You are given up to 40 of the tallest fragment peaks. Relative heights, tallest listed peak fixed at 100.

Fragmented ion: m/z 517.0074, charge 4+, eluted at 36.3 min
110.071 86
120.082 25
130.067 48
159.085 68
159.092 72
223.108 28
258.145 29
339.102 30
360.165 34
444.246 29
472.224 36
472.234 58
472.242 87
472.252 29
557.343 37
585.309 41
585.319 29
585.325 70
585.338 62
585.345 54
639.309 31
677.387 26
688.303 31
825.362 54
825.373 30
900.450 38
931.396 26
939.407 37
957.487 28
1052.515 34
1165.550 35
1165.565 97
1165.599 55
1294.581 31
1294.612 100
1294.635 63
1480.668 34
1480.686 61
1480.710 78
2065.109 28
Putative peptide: KEDVIWELLNHAQEHFG (almost certain, 99%)
Monoisotopic mass: 2064.0065 Da; Error: -2.9 ppm; Cleavages seen: 11 of 16; Protein: Serotransferrin (TF, Q29443); Organism: Bos taurus; Measured neutral mass: 2064.000 Da
Fragment ions: 110.071 (imm. H); 120.082 (imm. F); 159.092 (imm. W); 223.108 (y2); 258.145 (b2); 360.165 (y3); 444.246 (a4); 472.242 (b4); 585.325 (b5); 639.309 (y11-NH3++); 688.303 (y6); 825.362 (y7); 900.450 (b7); 939.407 (y8); 1052.515 (y9); 1165.565 (y10); 1294.612 (y11); 1480.686 (y12)

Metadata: Sample source (organism): Homo sapiens. Conditions of this sample: run type: fraction series; strain: IHW09013; material: HLA-homozygous B lymphoblastoid cells; medium: RPMI with 15% fetal bovine serum and sodium pyruvate; extract: HLA-DQ-bound peptides (SPVL3 antibody affinity eluate); fraction: RP-HPLC fraction 26. Protease: none. Note that the instrument was TripleTOF 5600.